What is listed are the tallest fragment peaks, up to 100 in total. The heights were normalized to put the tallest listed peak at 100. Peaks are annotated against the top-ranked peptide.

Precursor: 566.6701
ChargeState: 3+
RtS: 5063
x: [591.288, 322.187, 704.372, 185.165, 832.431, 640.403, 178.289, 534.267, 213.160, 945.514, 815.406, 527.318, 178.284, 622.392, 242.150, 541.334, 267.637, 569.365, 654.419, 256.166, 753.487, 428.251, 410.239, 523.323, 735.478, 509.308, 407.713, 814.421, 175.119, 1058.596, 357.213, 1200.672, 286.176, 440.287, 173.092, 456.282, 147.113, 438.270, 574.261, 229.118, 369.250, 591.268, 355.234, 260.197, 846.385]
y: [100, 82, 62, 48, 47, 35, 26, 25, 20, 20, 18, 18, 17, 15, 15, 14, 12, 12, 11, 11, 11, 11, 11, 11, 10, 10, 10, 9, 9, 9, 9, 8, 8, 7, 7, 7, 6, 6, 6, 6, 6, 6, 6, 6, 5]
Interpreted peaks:
y(1): 175.119
y(2): 322.187
y(4): 534.267
y(4)++: 267.637
y(5): 591.288
y(6): 704.372
y(7): 832.431
y(8): 945.514
y(9): 1058.596
y(11): 1200.672
b(2): 213.160
b(6): 569.365
b(7): 640.403
b(8): 753.487
y(5)-NH3: 574.261
y(7)-H2O: 814.421
y(7)-NH3: 815.406
y(7)-H2O++: 407.713
b(7)-H2O: 622.392
b(8)-H2O: 735.478
a(2): 185.165
int(TA): 173.092
int(IQ): 242.150
int(ALA): 256.166
int(ITA): 286.176
int(LIQ): 355.234
int(TALA): 357.213
int(LAAL): 369.250
Leading candidate: VITALAALIQLGPDFR
Posterior probability: 99%
PTMs: none | Calculated monoisotopic mass: 1696.9876 Da | Bonds covered: 11 of 15 | Organism: Escherichia coli | Measured neutral mass: 1696.988 Da | Order not fixed by the main ion series: V1-I2, T3-L5, P13-D14

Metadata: The origin of the sample is Escherichia coli. The sample: run type: fraction series; strain: K12; material: affinity pull-down eluate from cell lysate; genotype: SPA-tagged yacL; treatment: anti-FLAG pull-down, bait YacL; extract: sulfo-SDA crosslinked tryptic peptides, peptide size exclusion fraction; fraction: SEC fraction 08. Proteins were subjected to digestion with trypsin. Which instrument? Orbitrap Fusion Lumos.